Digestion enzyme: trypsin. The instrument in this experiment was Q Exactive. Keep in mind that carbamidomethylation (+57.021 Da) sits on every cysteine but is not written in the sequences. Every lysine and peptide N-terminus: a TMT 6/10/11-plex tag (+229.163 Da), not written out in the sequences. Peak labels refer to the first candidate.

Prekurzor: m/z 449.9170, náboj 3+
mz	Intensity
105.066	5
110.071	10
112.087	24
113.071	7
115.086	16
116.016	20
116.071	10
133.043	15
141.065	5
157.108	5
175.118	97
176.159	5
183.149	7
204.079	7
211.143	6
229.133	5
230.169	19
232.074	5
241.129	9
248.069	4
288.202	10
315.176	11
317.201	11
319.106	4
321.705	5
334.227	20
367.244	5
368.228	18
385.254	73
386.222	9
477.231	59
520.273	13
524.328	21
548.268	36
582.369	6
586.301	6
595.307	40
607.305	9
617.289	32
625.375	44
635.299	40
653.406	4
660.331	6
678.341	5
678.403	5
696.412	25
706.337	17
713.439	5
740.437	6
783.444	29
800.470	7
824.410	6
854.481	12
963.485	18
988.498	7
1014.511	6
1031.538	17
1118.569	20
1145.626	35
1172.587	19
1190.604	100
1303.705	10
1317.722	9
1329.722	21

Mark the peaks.
175.118 -> y1 +R, 288.202 -> y2 +L, 385.254 -> y3 +P, 321.705 -> y5^2 +TR, 713.439 -> y6 +A, 800.470 -> y7 +S, 1031.538 -> y9 +CA, 317.201 -> b1 +S, 477.231 -> b2 +C, 548.268 -> b3 +A, 635.299 -> b4 +S, 706.337 -> b5 +A, 963.485 -> b7 +TR, 157.108 -> y1-18, 367.244 -> y3-18, 368.228 -> y3-17, 524.328 -> y4-17, 625.375 -> y5-17, 696.412 -> y6-17, 783.444 -> y7-17, 854.481 -> y8-17, 1014.511 -> y9-17, 617.289 -> b4-18, 520.273 -> a3, 607.305 -> a4, 678.341 -> a5, 183.149 -> int. PL-28, 204.079 -> int. CA-28, 211.143 -> int. PL, 232.074 -> int. CA, 319.106 -> int. CAS, 112.087 -> imm. R-17, 133.043 -> imm. C(cam), 230.169 -> tag ion

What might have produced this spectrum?
SCASATRPLR (confidence 99%)

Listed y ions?
y1, y2, y3, y5, y6, y7 and y9.

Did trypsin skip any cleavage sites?
Count: 0.